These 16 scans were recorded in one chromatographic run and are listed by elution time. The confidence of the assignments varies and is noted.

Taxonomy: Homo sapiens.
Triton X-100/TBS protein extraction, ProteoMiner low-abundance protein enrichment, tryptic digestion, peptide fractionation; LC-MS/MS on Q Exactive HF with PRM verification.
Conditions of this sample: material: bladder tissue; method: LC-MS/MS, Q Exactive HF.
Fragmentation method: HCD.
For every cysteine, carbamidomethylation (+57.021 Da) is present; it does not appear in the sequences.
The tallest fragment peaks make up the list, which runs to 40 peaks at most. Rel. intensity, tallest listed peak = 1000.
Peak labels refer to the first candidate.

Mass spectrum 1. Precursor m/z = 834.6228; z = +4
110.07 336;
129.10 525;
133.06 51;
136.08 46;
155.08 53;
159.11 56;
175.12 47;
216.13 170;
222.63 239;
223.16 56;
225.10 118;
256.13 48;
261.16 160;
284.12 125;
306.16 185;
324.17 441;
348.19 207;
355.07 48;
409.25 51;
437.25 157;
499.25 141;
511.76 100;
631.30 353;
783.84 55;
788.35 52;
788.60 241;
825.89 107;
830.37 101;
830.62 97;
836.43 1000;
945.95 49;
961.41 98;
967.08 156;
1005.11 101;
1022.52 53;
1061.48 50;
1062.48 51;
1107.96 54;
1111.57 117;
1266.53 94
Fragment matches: b3 = 324.17 | y6 = 631.30 | H immonium = 110.07 | y3 = 348.19 | b3-H2O = 306.16 | internal-SK = 216.13 | y2 = 261.16 | b4 = 437.25 | y27^3 = 967.08 | internal-PGESK = 499.25 | internal-PGE = 284.12 | internal-SH = 225.10 | precursor-NH3^4 = 830.37 | b9^2 = 511.76 | precursor-NH3^4 13C = 830.62 | y12 = 1266.53 | a2 = 159.11 | y21^2 = 1107.96 | internal-PG = 155.08 | y1 = 133.06 | a4 = 409.25 | internal-TPG = 256.13
Rank 1: VSHITFAHEVGHNFGSPHDSGTECTPGESKN - probable, 90%
Chemical formula: C141H207N43O50S
Theoretical neutral mass: 3334.4698 Da
Source protein: Disintegrin and metalloproteinase domain-containing protein 10 (ADAM10, O14672)
Organism: Homo sapiens

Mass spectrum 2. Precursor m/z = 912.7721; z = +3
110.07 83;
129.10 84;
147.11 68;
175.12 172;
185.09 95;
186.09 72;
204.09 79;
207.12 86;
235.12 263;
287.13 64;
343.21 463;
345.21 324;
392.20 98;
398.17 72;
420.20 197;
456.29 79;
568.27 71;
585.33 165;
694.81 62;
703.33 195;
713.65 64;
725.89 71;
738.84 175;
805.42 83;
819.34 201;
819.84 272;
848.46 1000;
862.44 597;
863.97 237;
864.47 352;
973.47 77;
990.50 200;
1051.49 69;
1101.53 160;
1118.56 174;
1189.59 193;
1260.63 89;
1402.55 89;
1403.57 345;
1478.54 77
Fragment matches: y8 = 862.44 | y3 = 343.21 | y9 = 990.50 | b14^2 = 703.33 | y11 = 1189.59 | b15^2 = 738.84 | y10 = 1118.56 | y1 = 175.12 | y5 = 585.33 | y10-NH3 = 1101.53 | a2 = 185.09 | y12 = 1260.63 | y7 = 805.42 | H immonium = 110.07 | y4 = 456.29 | y9-NH3 = 973.47 | internal-GQ = 186.09 | b4 = 398.17 | b6 = 568.27 | b14-NH3^2 = 694.81
Rank 1: DPGQGIQQQHSSAAAAAQQGGYEIPAR - secure, 99%
Chemical formula: C114H178N38O41
Theoretical neutral mass: 2735.3012 Da
Source protein: Kinesin light chain 1 (KLC1, Q07866)
Organism: Homo sapiens

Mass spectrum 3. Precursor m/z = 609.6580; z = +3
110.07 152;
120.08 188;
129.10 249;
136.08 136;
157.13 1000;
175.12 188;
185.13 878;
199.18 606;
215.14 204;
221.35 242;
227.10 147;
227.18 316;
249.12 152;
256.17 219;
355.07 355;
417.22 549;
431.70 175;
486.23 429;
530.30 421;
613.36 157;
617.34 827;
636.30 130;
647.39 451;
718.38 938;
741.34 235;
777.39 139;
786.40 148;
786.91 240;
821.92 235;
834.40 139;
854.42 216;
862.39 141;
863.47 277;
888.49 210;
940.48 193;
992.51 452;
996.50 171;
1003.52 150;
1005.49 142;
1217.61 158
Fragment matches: a2 = 157.13 | y7 = 718.38 | b2 = 185.13 | y6 = 617.34 | y4 = 417.22 | y5 = 530.30 | y15^2 13C = 786.91 | y16^2 = 821.92 | b3 = 256.17 | y9 = 888.49 | internal-LT = 215.14 | y1 = 175.12 | b10 = 996.50 | y12 = 1217.61 | y10 = 1003.52 | y15^2 = 786.40 | internal-PE = 227.10
Rank 1: AIAPEKDVDGLTSINAGR - secure, 99%
Chemical formula: C77H131N23O28
Theoretical neutral mass: 1825.9534 Da

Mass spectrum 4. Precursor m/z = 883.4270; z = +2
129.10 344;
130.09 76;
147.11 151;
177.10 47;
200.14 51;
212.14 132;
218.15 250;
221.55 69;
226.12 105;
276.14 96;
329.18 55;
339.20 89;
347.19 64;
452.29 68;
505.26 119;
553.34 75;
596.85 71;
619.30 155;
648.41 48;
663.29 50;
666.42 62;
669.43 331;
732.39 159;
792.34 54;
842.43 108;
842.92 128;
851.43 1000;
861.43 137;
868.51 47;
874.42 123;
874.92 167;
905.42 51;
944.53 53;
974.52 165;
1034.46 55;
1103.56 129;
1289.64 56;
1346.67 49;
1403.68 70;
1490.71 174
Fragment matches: precursor-CH4SO^2 = 851.43 | y1-H2O = 129.10 | y2 = 218.15 | y14 = 1490.71 | precursor-NH3^2 = 874.92 | y9 = 974.52 | y7 = 732.39 | y6 = 619.30 | y1 = 147.11 | y8 = 861.43 | b2-CH4SO = 212.14 | y10 = 1103.56 | precursor-H2O^2 = 874.42 | y5 = 505.26 | b2 = 276.14 | y1-NH3 = 130.09 | y13 = 1403.68 | y3 = 347.19 | y11 = 1289.64 | b9 = 1034.46 | y3-H2O = 329.18 | b7 = 792.34 | b8 = 905.42 | y2-H2O = 200.14 | b6 = 663.29 | y12 = 1346.67
Rank 1: KM[Oxidation]SGGWELELNGTEAK - secure, 99%
Chemical formula: C75H120N20O27S
Theoretical neutral mass: 1764.8353 Da
Source protein: Complement component 1 Q subcomponent-binding protein, mitochondrial (C1QBP, Q07021)
Organism: Homo sapiens

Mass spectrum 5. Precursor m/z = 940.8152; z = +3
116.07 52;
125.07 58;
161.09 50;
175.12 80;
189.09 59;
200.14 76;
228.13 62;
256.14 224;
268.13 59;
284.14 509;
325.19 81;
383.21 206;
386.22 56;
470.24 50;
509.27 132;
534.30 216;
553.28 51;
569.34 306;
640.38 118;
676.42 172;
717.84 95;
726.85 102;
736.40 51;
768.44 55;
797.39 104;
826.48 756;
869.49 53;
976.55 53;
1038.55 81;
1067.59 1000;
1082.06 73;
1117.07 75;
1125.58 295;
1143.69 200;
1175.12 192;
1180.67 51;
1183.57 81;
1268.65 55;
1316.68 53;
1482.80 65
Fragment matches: y10 = 1067.59 | internal-PW = 284.14 | y5 = 569.34 | y22^2 = 1125.58 | internal-PW-CO = 256.14 | y10^2 = 534.30 | internal-PWV = 383.21 | y23^2 = 1175.12 | y6 = 640.38 | y20^2 = 1038.55 | b12-H2O = 1183.57 | y1 = 175.12 | y22-NH3^2 = 1117.07 | y21^2 = 1082.06 | y14 = 1482.80 | y4-NH3^2 = 228.13 | b3-H2O = 268.13 | b2 = 189.09 | y7 = 768.44 | y8 = 869.49 | y25^2 = 1316.68 | b5-H2O = 553.28 | y11 = 1180.67 | a2 = 161.09 | internal-PWVS = 470.24
Rank 1: STPWVSSGVQTAHSNTIPTTQAPPLSR - secure, 99%
Chemical formula: C122H194N36O41
Theoretical neutral mass: 2819.4202 Da
Source protein: E3 ubiquitin-protein ligase RBBP6 (RBBP6, Q7Z6E9)
Organism: Homo sapiens

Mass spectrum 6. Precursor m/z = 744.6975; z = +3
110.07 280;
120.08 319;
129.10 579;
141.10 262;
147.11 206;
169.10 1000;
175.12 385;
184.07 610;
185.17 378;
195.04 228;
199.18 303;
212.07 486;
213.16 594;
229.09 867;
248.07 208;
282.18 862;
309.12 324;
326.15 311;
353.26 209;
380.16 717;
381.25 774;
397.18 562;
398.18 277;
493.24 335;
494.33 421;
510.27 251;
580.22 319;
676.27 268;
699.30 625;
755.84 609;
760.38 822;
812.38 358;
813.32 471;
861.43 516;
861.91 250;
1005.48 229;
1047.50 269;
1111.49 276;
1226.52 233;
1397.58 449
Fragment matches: internal-PA = 169.10 | b2 = 229.09 | internal-PAI = 282.18 | internal-PAIV = 381.25 | b4-NH3 = 380.16 | y12^2 = 699.30 | y13^2 = 755.84 | internal-IV = 213.16 | b4 = 397.18 | b2-NH3 = 212.07 | y6 = 813.32 | y12 = 1397.58 | internal-PAIVI = 494.33 | internal-IV-CO = 185.17 | y14^2 = 812.38 | b5-NH3 = 493.24 | b3-NH3 = 309.12 | b3 = 326.15 | H immonium = 110.07 | y3 = 398.18 | y9 = 1111.49 | y5 = 676.27 | internal-PA-CO = 141.10 | b5 = 510.27 | y15^2 = 861.91 | y10 = 1226.52
Rank 1: NNPAIVIIGNN[Deamidated]GQIHYDHQN - probable, 95%
Chemical formula: C96H146N30O32
Theoretical neutral mass: 2231.0719 Da
Source protein: Protein ERGIC-53 (LMAN1, P49257)
Organism: Homo sapiens

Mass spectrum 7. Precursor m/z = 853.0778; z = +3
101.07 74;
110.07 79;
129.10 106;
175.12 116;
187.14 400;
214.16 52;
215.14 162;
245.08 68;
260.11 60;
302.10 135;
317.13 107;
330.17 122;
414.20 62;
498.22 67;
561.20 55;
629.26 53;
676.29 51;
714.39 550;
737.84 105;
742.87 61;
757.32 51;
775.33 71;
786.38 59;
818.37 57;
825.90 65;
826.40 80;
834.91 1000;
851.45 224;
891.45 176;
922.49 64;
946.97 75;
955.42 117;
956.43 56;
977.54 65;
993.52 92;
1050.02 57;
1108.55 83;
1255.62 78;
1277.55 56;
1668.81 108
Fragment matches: y15^2 = 834.91 | y6 = 714.39 | a2 = 187.14 | y7 = 851.45 | y16^2 = 891.45 | b2 = 215.14 | internal-DEG = 302.10 | b3 = 330.17 | y1 = 175.12 | y15 = 1668.81 | internal-GMQ = 317.13 | y9 = 993.52 | y10 = 1108.55 | y15-NH3^2 = 826.40 | H immonium = 110.07 | y11 = 1255.62 | y17-NH3^2 = 946.97 | Q immonium = 101.07 | b7 = 775.33 | internal-DE = 245.08 | b5-H2O = 498.22 | y15-H2O^2 = 825.90 | y8 = 922.49 | internal-PSTQ = 414.20 | y13^2 = 742.87 | internal-MQ = 260.11 | y14^2 = 786.38 | b6-H2O = 629.26 | b7-H2O = 757.32 | internal-PSTQFD = 676.29
Rank 1: TLDEGMQIPSTQFDAAHPTNVQR picked at isotope +1 - probable, 90%
Chemical formula: C108H170N32O38S
Theoretical neutral mass: 2555.2075 Da
Source protein: Catenin beta-1 (CTNNB1, P35222)
Organism: Homo sapiens

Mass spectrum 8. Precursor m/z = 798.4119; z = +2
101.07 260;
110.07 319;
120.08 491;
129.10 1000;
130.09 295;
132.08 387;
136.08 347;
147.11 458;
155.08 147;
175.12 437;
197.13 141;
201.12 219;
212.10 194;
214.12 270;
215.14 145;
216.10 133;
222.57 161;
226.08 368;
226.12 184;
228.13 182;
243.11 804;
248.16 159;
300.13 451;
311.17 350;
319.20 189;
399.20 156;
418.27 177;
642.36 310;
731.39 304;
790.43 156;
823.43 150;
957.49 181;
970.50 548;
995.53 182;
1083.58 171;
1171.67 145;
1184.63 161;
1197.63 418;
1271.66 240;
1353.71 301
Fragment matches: y1-H2O = 129.10 | b2 = 243.11 | y8 = 970.50 | F immonium = 120.08 | y1 = 147.11 | b3 = 300.13 | y10 = 1197.63 | b2-NH3 = 226.08 | Y immonium = 136.08 | y12 = 1353.71 | y1-NH3 = 130.09 | internal-VN = 214.12 | Q immonium = 101.07 | y3 = 319.20 | internal-NI = 228.13 | y4 = 418.27 | y9 = 1083.58 | y2 = 248.16 | b4 = 399.20 | y7 = 823.43
Rank 1: NQGVNIFNYQVATK - secure, 99%
Chemical formula: C71H110N20O22
Theoretical neutral mass: 1594.8104 Da
Source protein: Rabankyrin-5 (ANKFY1, Q9P2R3)
Organism: Homo sapiens

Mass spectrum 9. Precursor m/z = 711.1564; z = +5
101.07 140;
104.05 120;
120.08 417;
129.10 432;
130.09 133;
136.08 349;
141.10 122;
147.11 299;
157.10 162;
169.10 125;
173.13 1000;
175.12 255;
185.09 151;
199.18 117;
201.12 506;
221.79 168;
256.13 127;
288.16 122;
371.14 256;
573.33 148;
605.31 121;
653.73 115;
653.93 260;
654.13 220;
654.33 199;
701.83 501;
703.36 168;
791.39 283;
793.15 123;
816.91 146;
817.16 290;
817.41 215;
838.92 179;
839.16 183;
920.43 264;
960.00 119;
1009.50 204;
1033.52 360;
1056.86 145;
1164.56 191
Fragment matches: a2 = 173.13 | b2 = 201.12 | y1-H2O = 129.10 | F immonium = 120.08 | y1 = 147.11 | y30^5 13C = 653.93 | y30^5 13C2 = 654.13 | y30^5 13C3 = 654.33 | y5 = 573.33 | Q immonium = 101.07 | y1-NH3 = 130.09 | internal-SPA = 256.13 | b3 = 288.16 | M immonium = 104.05 | y30^5 = 653.73
Rank 1: SLSPAASEAGEKLDMFGNDDKLIFQEGKPVTEK - uncertain, 60%; else other - uncertain, 40%
Probably mixed in: QQMLEWEMAVR (2+, m/z 710.84): y1 = 175.12 | y5 = 605.31 | y6 = 791.39 | y7 = 920.43 | y8 = 1033.52 | y9 = 1164.56

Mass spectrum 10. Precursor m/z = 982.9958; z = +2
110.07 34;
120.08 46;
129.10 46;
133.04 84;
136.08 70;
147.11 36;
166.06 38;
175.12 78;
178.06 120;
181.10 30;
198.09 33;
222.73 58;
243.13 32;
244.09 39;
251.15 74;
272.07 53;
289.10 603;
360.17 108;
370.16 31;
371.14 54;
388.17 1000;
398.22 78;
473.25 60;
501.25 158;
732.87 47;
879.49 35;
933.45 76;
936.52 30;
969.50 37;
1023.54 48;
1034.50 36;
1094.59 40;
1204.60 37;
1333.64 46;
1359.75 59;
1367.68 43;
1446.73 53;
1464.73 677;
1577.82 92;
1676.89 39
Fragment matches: b3 = 388.17 | y15 = 1464.73 | b2 = 289.10 | b4 = 501.25 | a3 = 360.17 | y16 = 1577.82 | a1 = 133.04 | internal-HL = 251.15 | a4 = 473.25 | b3-NH3 = 371.14 | y15-H2O = 1446.73 | b2-NH3 = 272.07 | y10 = 1023.54 | y15^2 = 732.87 | y14 = 1367.68 | y11 = 1094.59 | y17 = 1676.89 | y8 = 879.49 | H immonium = 110.07 | y2-H2O = 243.13 | b3-H2O = 370.16 | y9 = 936.52
Rank 1: CQVLPGSEASGPHLTGLEL - probable, 90%
Chemical formula: C84H137N23O29S
Theoretical neutral mass: 1963.9673 Da
Source protein: Very large A-kinase anchor protein (CRYBG3, Q68DQ2)
Organism: Homo sapiens

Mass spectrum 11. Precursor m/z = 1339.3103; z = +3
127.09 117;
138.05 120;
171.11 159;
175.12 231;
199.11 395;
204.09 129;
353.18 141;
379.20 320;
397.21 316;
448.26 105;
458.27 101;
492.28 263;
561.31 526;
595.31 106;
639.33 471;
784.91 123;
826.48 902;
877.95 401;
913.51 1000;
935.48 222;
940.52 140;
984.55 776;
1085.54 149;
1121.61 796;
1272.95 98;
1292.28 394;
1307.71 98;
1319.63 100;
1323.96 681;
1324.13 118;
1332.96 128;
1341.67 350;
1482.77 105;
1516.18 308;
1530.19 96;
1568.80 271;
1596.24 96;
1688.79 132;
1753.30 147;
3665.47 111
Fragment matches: y9 = 913.51 | y8 = 826.48 | y11 = 1121.61 | y10 = 984.55 | y11^2 = 561.31 | y18^2 = 877.95 | internal-PT = 199.11 | y26^2 = 1341.67 | y16 = 1568.80 | y1 = 175.12 | y19^2 = 935.48 | internal-PT-CO = 171.11 | y16^2 = 784.91 | y9-H2O^2 = 448.26 | y4 = 458.27 | y13 = 1307.71
Rank 1: [Acetyl]-TGPTLEWDNYDLREDALDDSVSSSSVHASPLASSPVR - probable, 90%
Chemical formula: C171H263N47O65
Theoretical neutral mass: 4014.8719 Da

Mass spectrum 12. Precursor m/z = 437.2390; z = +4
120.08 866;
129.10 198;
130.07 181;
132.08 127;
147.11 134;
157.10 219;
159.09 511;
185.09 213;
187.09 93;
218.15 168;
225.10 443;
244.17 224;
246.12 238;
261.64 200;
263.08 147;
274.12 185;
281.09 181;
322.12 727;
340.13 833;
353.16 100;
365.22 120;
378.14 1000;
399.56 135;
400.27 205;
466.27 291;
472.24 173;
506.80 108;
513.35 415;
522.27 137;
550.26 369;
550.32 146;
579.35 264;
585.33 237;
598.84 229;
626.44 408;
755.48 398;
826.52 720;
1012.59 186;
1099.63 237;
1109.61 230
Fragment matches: b3 = 340.13 | b3-H2O = 322.12 | y7 = 826.52 | W immonium = 159.09 | b2 = 225.10 | y4 = 513.35 | y5 = 626.44 | y6 = 755.48 | b5 = 550.26 | internal-SW-CO = 246.12 | y9 = 1099.63 | y10^2 = 598.84 | y2 = 244.17 | internal-PS-CO = 157.10 | internal-PS = 185.09 | y3 = 400.27 | y1-H2O = 129.10 | y8 = 1012.59 | internal-SW = 274.12 | y9^2 = 550.32 | a5 = 522.27 | y10^3 = 399.56 | y1 = 147.11 | y8^2 = 506.80
Rank 1: SHDPLPSWAELLRPK - secure, 99%
Chemical formula: C80H124N22O22
Theoretical neutral mass: 1744.9261 Da
Source protein: Pre-B-cell leukemia transcription factor-interacting protein 1 (PBXIP1, Q96AQ6)
Organism: Homo sapiens

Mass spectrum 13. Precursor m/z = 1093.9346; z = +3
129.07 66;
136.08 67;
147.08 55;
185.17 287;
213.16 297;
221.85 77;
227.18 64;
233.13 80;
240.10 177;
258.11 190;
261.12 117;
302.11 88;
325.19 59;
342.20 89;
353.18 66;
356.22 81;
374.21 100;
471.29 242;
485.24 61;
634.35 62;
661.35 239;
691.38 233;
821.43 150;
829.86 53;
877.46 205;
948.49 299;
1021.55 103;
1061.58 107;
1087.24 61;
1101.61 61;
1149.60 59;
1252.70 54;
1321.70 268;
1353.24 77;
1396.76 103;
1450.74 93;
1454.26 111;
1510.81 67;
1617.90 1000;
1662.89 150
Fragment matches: y8 = 948.49 | internal-IV = 213.16 | internal-IV-CO = 185.17 | y11 = 1321.70 | y4 = 471.29 | y11^2 = 661.35 | y6 = 691.38 | y7 = 877.46 | y14 = 1662.89 | internal-PY = 261.12 | y9 = 1061.58 | b24-NH3^2 = 1396.76 | internal-PYI = 374.21 | y12 = 1450.74 | internal-IVE = 342.20 | internal-PY-CO = 233.13 | Y immonium = 136.08 | b26^2 = 1510.81 | y5 = 634.35 | b19-NH3^2 = 1101.61 | internal-PNL = 325.19
Rank 1: TFVKLN[Deamidated]KASINMLRIVEPYIAWGYPNLK - uncertain, 50%; else TFVKLNKASIN[Deamidated]MLRIVEPYIAWGYPNLK - uncertain, 40%
These differ only in where the modification sits.
Source protein: Large ribosomal subunit protein uL30 (RPL7, P18124)
Organism: Homo sapiens

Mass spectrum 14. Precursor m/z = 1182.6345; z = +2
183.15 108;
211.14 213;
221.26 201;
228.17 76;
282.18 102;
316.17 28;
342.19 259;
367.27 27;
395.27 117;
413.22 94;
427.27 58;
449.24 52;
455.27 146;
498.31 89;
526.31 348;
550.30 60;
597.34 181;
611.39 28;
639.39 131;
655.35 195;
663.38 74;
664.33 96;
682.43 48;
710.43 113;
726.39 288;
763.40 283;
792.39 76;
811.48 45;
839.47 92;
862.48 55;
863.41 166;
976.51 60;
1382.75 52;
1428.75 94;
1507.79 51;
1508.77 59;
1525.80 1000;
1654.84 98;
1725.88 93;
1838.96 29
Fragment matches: y15 = 1525.80 | b5 = 526.31 | y15^2 = 763.40 | internal-PLM = 342.19 | internal-LP = 211.14 | internal-PLMLAE = 655.35 | internal-LPLM = 455.27 | b6 = 639.39 | b4 = 395.27 | b7 = 710.43 | internal-LP-CO = 183.15 | b3 = 282.18 | y16 = 1654.84 | y7 = 664.33 | y14 = 1428.75 | y17 = 1725.88 | b8 = 839.47 | a5 = 498.31 | y8 = 792.39 | internal-PPQNLI = 663.38 | internal-PPQNL = 550.30 | y10 = 976.51 | y15-NH3 = 1508.77 | y5 = 449.24 | y15-H2O = 1507.79 | a7 = 682.43 | a8 = 811.48 | y18 = 1838.96 | a6 = 611.39 | internal-MLA = 316.17 | a4 = 367.27
Rank 1: ALPLMLAEPPQNLIAQSQSGTGK - secure, 99%
Chemical formula: C103H174N28O33S
Theoretical neutral mass: 2363.2519 Da
Source protein: ATP-dependent RNA helicase DDX19B (DDX19B, Q9UMR2)
Organism: Homo sapiens

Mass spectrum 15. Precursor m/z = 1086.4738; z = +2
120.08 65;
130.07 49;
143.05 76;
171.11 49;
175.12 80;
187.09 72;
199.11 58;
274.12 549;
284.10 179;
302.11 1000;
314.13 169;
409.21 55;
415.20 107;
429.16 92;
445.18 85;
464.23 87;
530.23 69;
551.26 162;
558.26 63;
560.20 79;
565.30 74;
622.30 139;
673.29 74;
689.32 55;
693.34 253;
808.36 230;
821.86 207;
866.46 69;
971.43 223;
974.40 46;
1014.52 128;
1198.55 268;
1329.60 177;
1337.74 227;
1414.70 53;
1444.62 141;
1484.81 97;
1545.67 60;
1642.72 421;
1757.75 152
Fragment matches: b2 = 302.11 | a2 = 274.12 | y15 = 1642.72 | y11 = 1198.55 | y7 = 693.34 | y8 = 808.36 | y9 = 971.43 | y15^2 = 821.86 | b2-H2O = 284.10 | y12 = 1329.60 | internal-DPT = 314.13 | y5 = 551.26 | y16 = 1757.75 | y13 = 1444.62 | y6 = 622.30 | b3 = 415.20 | internal-DPTD = 429.16 | y4 = 464.23 | internal-PTDM = 445.18 | y1 = 175.12 | b4 = 530.23 | internal-PTDML = 558.26 | y14 = 1545.67 | internal-PT = 199.11 | internal-PT-CO = 171.11 | b8 = 974.40
Rank 1: DWIDPTDMLNYDAASGTMR - secure, 99%
Chemical formula: C92H138N24O33S2
Theoretical neutral mass: 2170.9300 Da
Source protein: Chloride channel CLIC-like protein 1 (CLCC1, Q96S66)
Organism: Homo sapiens

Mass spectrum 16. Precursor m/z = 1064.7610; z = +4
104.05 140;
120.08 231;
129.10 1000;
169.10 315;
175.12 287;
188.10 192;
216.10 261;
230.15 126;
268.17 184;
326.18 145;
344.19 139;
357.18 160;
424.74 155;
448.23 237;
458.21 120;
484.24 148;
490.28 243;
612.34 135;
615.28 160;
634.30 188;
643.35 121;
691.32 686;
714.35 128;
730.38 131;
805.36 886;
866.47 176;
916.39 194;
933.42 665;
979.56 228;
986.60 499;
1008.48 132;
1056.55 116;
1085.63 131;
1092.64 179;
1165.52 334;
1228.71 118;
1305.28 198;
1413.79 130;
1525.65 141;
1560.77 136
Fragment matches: y7 = 805.36 | y6 = 691.32 | y8 = 933.42 | y10 = 1165.52 | internal-PA = 169.10 | y1 = 175.12 | internal-SQ = 216.10 | y3 = 448.23 | F immonium = 120.08 | y8-NH3 = 916.39 | internal-SQ-CO = 188.10 | y5 = 634.30 | internal-PAV = 268.17 | M immonium = 104.05 | b2 = 230.15 | y8-H2O^2 = 458.21
Rank 1: TKPPLSQLLICQAFPAVAQCTLHTDDNATMQNGGECLR - uncertain, 60%; else other - uncertain, 40%